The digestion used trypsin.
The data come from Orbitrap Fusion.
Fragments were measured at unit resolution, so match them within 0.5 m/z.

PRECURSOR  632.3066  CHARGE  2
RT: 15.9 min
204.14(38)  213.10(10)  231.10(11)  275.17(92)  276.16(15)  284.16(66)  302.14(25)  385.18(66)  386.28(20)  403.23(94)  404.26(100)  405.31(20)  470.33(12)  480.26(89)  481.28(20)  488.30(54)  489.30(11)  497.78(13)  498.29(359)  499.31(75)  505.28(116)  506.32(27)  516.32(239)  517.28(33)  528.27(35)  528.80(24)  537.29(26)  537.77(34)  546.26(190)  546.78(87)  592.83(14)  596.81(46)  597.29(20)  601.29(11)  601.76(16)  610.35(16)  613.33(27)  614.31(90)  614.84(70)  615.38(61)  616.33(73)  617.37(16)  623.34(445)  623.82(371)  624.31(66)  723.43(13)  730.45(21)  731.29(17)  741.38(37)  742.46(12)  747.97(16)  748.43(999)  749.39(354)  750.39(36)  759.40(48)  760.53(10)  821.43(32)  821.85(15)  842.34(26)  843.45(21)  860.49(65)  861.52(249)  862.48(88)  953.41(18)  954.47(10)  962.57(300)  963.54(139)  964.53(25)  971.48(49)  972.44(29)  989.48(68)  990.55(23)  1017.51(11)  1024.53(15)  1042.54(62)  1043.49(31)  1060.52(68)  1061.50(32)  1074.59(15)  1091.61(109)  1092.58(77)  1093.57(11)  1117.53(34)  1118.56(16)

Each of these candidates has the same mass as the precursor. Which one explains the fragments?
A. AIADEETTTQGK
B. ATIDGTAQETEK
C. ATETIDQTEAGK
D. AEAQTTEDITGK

Candidate C: ATETIDQTEAGK. Counting the matched b and y ions gives 5 for A, 8 for B, 19 for C and 5 for D.

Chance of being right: 99%
Peak identities:
* 204.14 = y2+
* 275.17 = y3+
* 404.26 = y4+
* 505.28 = y5+
* 748.43 = y7+
* 861.52 = y8+
* 962.57 = y9+
* 1091.61 = y10+
* 546.26 = y10++
* 596.81 = y11++
* 302.14 = b3+
* 403.23 = b4+
* 516.32 = b5+
* 759.40 = b7+
* 860.49 = b8+
* 989.48 = b9+
* 1060.52 = b10+
* 1117.53 = b11+
* 616.33 = y6-NH3+
* 730.45 = y7-H2O+
* 284.16 = b3-H2O+
* 385.18 = b4-H2O+
* 498.29 = b5-H2O+
* 613.33 = b6-H2O+
* 614.31 = b6-NH3+
* 741.38 = b7-H2O+
* 842.34 = b8-H2O+
* 971.48 = b9-H2O+
* 1042.54 = b10-H2O+
* 623.34 = parent-H2O++
* 405.31 = y4+ isotope
* 506.32 = y5+ isotope
* 517.28 = b5+ isotope
* 617.37 = y6-NH3+ isotope
* 749.39 = y7+ isotope
* 760.53 = b7+ isotope
* 862.48 = y8+ isotope
* 963.54 = y9+ isotope
* 990.55 = b9+ isotope
* 1061.50 = b10+ isotope
* 1092.58 = y10+ isotope
* 1118.56 = b11+ isotope